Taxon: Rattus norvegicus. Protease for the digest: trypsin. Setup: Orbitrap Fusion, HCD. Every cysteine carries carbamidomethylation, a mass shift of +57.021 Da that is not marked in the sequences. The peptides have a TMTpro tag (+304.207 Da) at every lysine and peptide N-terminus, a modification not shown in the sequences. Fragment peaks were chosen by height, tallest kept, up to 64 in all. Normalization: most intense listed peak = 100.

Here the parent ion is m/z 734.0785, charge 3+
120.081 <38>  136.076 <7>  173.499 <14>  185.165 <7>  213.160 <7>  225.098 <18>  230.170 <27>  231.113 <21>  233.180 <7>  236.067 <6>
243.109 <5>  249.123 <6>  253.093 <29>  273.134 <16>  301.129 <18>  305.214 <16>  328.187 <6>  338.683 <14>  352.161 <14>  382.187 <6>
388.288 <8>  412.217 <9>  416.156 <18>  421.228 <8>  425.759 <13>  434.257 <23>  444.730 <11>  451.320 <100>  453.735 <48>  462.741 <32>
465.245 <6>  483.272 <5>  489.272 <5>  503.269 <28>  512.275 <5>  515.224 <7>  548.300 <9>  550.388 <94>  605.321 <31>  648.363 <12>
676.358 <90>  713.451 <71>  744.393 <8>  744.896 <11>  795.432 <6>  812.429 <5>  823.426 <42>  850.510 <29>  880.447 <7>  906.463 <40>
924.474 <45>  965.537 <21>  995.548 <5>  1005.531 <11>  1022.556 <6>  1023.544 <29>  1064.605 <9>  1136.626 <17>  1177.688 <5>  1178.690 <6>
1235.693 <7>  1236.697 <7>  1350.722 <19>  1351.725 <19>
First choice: ENGAFTVLVDHYVK
Posterior probability: 99%
Molecular formula: C89[13C]14H160N20[15N]4O28
Theoretical neutral mass: 2199.2185 Da
Matched intensity: 81%
Organism: Rattus norvegicus
Observed mass: 2199.214 Da
Annotation: immonium F = 120.081 | immonium Y = 136.076 | internal VL-CO = 185.165 | internal VL = 213.160 | internal DH-CO = 225.098 | internal FT-H2O = 231.113 | internal NGA = 243.109 | internal FT = 249.123 | internal DH = 253.093 | internal HY-CO = 273.134 | internal HY = 301.129 | whole tag = 305.214 | internal LVD = 328.187 | internal VDH = 352.161 | internal DHY = 416.156 | y4(2+) = 425.759 | b1 = 434.257 | y1 = 451.320 | internal LVDH = 465.245 | y5(2+) = 483.272 | internal VDHY = 515.224 | b2 = 548.300 | y2 = 550.388 | b3 = 605.321 | a4 = 648.363 | b4 = 676.358 | y3 = 713.451 | b11(2+) = 744.393 | b11(2+)+i = 744.896 | a5 = 795.432 | b5 = 823.426 | y4 = 850.510 | b6-H2O = 906.463 | b6 = 924.474 | y5 = 965.537 | a7 = 995.548 | b7-H2O = 1005.531 | b7 = 1023.544 | y6 = 1064.605 | b8 = 1136.626 | y7 = 1177.688 | y7+i = 1178.690 | b9 = 1235.693 | b9+i = 1236.697 | b10 = 1350.722 | b10+i = 1351.725